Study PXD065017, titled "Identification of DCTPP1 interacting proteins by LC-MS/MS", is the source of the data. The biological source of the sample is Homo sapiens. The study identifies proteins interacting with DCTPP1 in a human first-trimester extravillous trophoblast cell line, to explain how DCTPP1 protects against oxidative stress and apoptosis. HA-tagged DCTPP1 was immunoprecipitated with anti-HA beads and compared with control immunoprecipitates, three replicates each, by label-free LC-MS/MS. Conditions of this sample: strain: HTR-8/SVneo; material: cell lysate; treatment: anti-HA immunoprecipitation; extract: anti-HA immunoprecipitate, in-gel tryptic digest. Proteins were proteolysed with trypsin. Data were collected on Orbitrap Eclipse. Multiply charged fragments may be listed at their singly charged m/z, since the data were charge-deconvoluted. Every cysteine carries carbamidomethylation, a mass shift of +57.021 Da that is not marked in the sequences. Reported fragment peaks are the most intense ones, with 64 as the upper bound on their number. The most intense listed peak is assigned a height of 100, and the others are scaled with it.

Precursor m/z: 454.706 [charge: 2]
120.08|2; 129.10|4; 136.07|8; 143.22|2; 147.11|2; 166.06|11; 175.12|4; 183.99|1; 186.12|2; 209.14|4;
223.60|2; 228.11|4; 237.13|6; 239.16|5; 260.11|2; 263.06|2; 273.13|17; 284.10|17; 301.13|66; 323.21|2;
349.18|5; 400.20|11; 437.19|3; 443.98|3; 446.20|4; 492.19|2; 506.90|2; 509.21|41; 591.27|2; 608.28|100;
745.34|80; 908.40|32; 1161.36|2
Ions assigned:
  136.07 imm. Y
  175.12 y1
  209.14 int HV-CO
  237.13 int HV
  260.11 int VC
  273.13 a2
  301.13 b2
  349.18 y3
  400.20 b3
  492.19 y4-NH3
  509.21 y4
  608.28 y5
  745.34 y6
  908.40 parent
Proposed sequence: YHVCSSR
Match confidence: confident
Other possibilities: nothing close
PTMs: only the fixed ones
Matched intensity: 85%
Cleavages seen: 5 of 6
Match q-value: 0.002
Source protein: ATP-dependent RNA helicase DDX1 (DDX1, Q92499)
Location: 628-634
Organism: Homo sapiens
Observed mass: 907.397 Da
Termini: one end was not made by the enzyme
Stretches of unproven order: none